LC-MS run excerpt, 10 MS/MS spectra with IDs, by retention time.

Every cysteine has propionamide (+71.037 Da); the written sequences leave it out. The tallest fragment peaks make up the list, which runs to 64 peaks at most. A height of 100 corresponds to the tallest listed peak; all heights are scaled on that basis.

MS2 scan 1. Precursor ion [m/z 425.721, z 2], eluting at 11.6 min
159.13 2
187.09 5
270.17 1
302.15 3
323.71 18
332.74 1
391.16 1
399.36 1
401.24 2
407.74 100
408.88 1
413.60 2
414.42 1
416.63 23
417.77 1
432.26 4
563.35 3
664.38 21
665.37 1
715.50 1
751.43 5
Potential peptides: {"VSTMPTSK": "99%"}
Matched intensity: 43%
Precursor neutral mass: 849.427 Da
Residues the ladder does not order: P5-K8
Fragment assignments: 159.13 a2, 187.09 b2, 270.17 b3-H2O, 323.71 y6-H2O++, 401.24 b4-H2O, 416.63 precursor-H2O++, 432.26 y4, 563.35 y5, 664.38 y6, 665.37 y6 isotope, 751.43 y7

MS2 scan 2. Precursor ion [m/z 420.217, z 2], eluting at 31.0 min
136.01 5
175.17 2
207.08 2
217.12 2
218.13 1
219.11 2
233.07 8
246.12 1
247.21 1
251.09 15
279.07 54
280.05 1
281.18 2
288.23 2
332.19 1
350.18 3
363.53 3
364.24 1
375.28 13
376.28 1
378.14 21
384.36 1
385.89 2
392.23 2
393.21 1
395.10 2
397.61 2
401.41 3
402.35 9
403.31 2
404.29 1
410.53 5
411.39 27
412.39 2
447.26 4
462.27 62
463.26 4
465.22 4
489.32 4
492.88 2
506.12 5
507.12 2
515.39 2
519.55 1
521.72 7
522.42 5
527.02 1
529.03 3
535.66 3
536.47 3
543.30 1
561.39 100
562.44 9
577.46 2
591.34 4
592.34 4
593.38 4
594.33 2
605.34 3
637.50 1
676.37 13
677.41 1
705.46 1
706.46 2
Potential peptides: {"YDVSSLR": "99%"}
Matched intensity: 73%
Precursor neutral mass: 838.419 Da
Residues the ladder does not order: L6-R7
Fragment assignments: 251.09 a2, 279.07 b2, 281.18 y5++, 288.23 y2, 350.18 a3, 375.28 y3, 376.28 y3 isotope, 378.14 b3, 411.39 precursor-H2O++, 447.26 b4-H2O, 462.27 y4, 463.26 y4 isotope, 465.22 b4, 561.39 y5, 562.44 y5 isotope, 676.37 y6, 677.41 y6 isotope

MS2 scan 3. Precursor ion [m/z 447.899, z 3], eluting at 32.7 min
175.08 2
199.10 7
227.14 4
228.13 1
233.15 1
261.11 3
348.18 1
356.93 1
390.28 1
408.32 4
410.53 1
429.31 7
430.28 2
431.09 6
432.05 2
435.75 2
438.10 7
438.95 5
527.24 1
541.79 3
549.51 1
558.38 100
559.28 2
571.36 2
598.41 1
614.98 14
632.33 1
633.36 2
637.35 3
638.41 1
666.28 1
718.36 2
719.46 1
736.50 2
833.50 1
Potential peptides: {"IIGQDMHITADK": "90%"}
Matched intensity: 66%
Precursor neutral mass: 1340.675 Da
Residues the ladder does not order: G3-D5, M6-K12
Fragment assignments: 199.10 a2, 227.14 b2, 408.32 y7++, 558.38 y10++, 614.98 y11++

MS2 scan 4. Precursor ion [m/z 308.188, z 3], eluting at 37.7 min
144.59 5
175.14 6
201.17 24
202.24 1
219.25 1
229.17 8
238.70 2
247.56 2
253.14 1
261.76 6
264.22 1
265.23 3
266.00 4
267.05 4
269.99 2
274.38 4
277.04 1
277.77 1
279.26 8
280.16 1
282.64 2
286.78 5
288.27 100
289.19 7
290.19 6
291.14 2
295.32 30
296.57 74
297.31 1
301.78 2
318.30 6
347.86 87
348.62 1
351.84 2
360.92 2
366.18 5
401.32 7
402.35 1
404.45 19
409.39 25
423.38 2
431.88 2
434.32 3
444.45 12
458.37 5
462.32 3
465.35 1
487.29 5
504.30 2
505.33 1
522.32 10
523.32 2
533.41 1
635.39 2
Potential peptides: {"DLHVGLIR": "99%"}
Matched intensity: 57%
Precursor neutral mass: 921.542 Da
Residues the ladder does not order: none
Fragment assignments: 175.14 y1, 201.17 a2 or y3++, 229.17 b2, 261.76 b5++, 279.26 y5++, 288.27 y2, 318.30 b6++, 347.86 y6++, 366.18 b3, 401.32 y3, 402.35 y3 isotope, 404.45 y7++, 458.37 y4, 504.30 b5-H2O, 522.32 b5, 523.32 b5 isotope, 635.39 b6

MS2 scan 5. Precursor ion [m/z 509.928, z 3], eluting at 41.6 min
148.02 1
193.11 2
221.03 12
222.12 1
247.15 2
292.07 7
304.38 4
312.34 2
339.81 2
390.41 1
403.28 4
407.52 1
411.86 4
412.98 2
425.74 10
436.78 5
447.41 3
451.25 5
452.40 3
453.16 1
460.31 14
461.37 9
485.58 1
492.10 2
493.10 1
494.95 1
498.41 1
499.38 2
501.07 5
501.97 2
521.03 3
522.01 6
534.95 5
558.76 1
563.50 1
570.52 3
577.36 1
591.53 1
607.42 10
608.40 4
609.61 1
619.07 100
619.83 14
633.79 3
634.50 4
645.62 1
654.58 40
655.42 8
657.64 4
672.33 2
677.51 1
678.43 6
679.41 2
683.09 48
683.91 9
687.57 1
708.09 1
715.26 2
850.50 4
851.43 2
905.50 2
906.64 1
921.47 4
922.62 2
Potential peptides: {"YGAPPHGGIAFGLDR": "99%"}
Matched intensity: 71%
Precursor neutral mass: 1526.762 Da
Residues the ladder does not order: G7-I9, L13-R15
Fragment assignments: 221.03 b2, 292.07 b3, 304.38 y5++, 312.34 b6++, 403.28 y3, 425.74 b9++, 460.31 y4, 522.01 y10++, 534.95 b11++, 570.52 y11++, 607.42 y5, 608.40 y5 isotope, 619.07 y12++, 654.58 y13++, 678.43 y6, 679.41 y6 isotope, 683.09 y14++, 850.50 b9, 851.43 b9 isotope, 905.50 y9, 906.64 y9 isotope, 921.47 b10, 922.62 b10 isotope

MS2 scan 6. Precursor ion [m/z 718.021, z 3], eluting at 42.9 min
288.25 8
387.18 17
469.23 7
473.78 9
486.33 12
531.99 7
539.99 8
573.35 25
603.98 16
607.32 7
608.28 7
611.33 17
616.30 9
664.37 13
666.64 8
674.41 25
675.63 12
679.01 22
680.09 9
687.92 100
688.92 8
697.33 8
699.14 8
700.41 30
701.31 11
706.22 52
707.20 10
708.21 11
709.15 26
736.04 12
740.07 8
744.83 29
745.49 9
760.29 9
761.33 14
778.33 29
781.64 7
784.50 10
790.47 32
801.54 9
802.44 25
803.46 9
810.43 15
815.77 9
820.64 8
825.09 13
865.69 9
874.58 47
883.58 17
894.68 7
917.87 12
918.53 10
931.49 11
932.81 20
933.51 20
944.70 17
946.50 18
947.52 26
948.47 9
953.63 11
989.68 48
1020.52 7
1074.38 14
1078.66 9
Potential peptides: {"FVASQMNPAQM(ox)EQTSVVIR": "99%"}
Matched intensity: 60%
Precursor neutral mass: 2151.041 Da
Residues the ladder does not order: F1-V2, P8-A9
Fragment assignments: 288.25 y2, 387.18 y3 or b4-H2O, 469.23 y4-NH3, 473.78 b9++, 486.33 y4, 539.99 y9++, 573.35 y5, 603.98 y10++, 611.33 b11++, 664.37 b6, 674.41 y6, 687.92 y12++, 740.07 b13++, 744.83 y13++, 760.29 b7-H2O, 761.33 b7-NH3, 778.33 b7, 790.47 b14++, 802.44 y7, 803.46 y7 isotope, 810.43 y14++, 874.58 y15++, 883.58 b16++, 917.87 y16++, 931.49 y8, 932.81 b17++, 946.50 b9, 953.63 y17++, 989.68 b18++, 1074.38 b10, 1078.66 y9

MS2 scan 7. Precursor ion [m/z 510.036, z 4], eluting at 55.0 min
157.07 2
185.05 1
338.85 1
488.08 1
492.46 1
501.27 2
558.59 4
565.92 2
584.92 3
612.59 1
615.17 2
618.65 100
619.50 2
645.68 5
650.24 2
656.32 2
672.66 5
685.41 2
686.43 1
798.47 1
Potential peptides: {"AITGHDVDIVLASEKDIIK": "90%"}
Matched intensity: 81%
Precursor neutral mass: 2036.115 Da
Residues the ladder does not order: G4-V7, D8-I9, V10-K19
Fragment assignments: 558.59 y10++, 584.92 y16+++, 618.65 y17+++, 656.32 y18+++, 672.66 y12++

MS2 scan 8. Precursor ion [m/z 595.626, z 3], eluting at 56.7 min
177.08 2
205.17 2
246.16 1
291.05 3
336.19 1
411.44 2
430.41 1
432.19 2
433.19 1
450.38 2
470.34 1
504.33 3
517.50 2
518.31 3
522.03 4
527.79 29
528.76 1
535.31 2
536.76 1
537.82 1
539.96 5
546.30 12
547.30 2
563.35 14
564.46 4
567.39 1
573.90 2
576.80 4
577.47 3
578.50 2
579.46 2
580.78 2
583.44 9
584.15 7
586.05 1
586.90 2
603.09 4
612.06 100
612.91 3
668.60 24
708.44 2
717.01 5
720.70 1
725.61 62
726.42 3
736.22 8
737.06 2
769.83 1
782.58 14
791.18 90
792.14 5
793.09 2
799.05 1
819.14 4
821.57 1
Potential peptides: {"GFMNLGSAADIEEFKR": "99%"}
Matched intensity: 75%
Precursor neutral mass: 1783.856 Da
Residues the ladder does not order: G1-F2, N4-L5, S7-A8, A9-R16
Fragment assignments: 177.08 a2, 205.17 b2, 504.33 y8++, 527.79 y14+++, 546.30 b5-NH3, 547.30 b5-NH3 isotope, 563.35 b5, 564.46 b5 isotope, 583.44 y10++, 612.06 y11++, 668.60 y12++ or b13++, 725.61 y13++, 791.18 y14++

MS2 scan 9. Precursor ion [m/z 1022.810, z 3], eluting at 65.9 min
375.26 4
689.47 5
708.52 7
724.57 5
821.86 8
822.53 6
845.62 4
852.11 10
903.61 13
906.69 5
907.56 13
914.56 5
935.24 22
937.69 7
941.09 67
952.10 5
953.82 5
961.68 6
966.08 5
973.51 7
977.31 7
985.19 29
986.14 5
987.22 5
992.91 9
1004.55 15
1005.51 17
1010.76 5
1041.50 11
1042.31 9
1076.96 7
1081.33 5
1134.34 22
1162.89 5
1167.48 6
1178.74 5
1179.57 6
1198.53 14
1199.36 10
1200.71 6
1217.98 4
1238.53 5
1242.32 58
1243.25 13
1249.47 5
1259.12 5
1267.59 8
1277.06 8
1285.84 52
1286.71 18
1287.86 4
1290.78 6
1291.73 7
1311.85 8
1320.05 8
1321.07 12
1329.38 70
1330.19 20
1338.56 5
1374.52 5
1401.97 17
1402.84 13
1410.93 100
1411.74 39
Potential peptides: {"FVYSSSENAIYYLNGHDGSLYYTGFAK": "90%"}
Matched intensity: 51%
Precursor neutral mass: 3065.408 Da
Residues the ladder does not order: F1-V2, L13-N14, G15-K27
Fragment assignments: 708.52 y13++, 821.86 y15++, 903.61 y16++, 941.09 y25+++, 985.19 y17++, 1041.50 y18++, 1076.96 y19++, 1134.34 y20++, 1198.53 y21++, 1242.32 y22++, 1285.84 y23++, 1329.38 y24++, 1410.93 y25++

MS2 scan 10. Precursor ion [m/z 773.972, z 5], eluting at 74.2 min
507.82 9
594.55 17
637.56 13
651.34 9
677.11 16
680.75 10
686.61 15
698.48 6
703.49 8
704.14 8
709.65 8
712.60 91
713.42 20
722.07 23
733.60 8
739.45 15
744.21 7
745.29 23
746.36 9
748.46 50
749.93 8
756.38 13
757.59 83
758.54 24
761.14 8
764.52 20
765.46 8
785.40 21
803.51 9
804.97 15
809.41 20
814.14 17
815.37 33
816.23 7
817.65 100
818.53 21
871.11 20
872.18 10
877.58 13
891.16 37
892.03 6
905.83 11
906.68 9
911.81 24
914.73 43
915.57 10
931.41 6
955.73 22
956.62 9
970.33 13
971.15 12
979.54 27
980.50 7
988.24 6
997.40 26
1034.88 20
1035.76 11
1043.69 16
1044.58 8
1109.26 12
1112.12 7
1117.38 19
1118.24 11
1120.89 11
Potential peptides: {"HNEVAPHQYEFAPIFEESNLAADHNQLLMEIMK": "99%"}
Matched intensity: 49%
Precursor neutral mass: 3864.824 Da
Residues the ladder does not order: H1-H7, Q8-A12, S18-N19, A22-Q26, M29-K33
Fragment assignments: 651.34 y5, 712.60 b12++, 722.07 y12++, 757.59 y13++, 761.14 b13++, 764.52 y6, 765.46 y6 isotope, 785.40 b7, 814.14 y14++, 815.37 y21+++, 817.65 b14++, 871.11 y15++ or b23+++, 877.58 y7, 891.16 b15++, 914.73 y16++, 955.73 b16++, 1043.69 y18++, 1117.38 y19++

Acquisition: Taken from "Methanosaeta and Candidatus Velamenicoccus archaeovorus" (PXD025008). Conditions of this sample: run type: fraction series; organism: Methanosaeta and Candidatus Velamenicoccus archaeovorus (enrichment culture); material: cells; medium: methanogenic medium with limonene as carbon source; extract: 10 000 S pellet (10kS cells); fraction: gel slice 04. Digestion enzyme: trypsin. The spectra come from LTQ Orbitrap Velos, and fragmentation was by CID. Fragment masses are of low resolution, good to about 0.5 m/z.